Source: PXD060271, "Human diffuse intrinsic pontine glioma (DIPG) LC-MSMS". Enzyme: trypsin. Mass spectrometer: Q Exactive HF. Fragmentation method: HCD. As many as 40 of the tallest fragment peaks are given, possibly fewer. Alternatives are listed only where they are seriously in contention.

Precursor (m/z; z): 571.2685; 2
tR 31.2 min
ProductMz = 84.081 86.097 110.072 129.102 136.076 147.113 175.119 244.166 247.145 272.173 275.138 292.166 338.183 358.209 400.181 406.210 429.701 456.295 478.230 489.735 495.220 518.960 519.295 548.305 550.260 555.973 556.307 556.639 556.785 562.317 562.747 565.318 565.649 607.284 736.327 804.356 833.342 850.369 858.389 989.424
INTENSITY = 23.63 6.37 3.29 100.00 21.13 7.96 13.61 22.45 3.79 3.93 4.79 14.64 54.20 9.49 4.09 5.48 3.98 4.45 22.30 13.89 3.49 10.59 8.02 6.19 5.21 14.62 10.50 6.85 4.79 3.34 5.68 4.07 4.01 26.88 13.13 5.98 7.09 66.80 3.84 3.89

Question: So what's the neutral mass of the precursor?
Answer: With 1.00728 as the proton mass, (m/z − 1.00728) × 2 = 1140.522 Da.

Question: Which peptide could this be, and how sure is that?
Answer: YKNEGPDYR
Confidence in the match: 0.99

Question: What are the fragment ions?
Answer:
ion	m/z
y1+	175.119
y2+	338.183
y4+	550.260
y5+	607.284
y6+	736.327
y7+	850.369
y8++	489.735
b2+	292.166
b3+	406.210
b7+	804.356
y7-NH3+	833.342
b2-NH3+	275.138
immonium K-NH3	84.081
immonium Y	136.076

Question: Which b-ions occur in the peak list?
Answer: b2, b3 and b7.

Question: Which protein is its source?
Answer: Pleckstrin homology domain-containing family A member 5 (PLEKHA5, Q9HAU0), residues 797 to 805.

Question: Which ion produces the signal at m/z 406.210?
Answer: m/z 406.210: b3+, the first 3 residues (YKN), charge 1+.

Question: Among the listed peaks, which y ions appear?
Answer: y1, y2, y4, y5, y6, y7 and y8.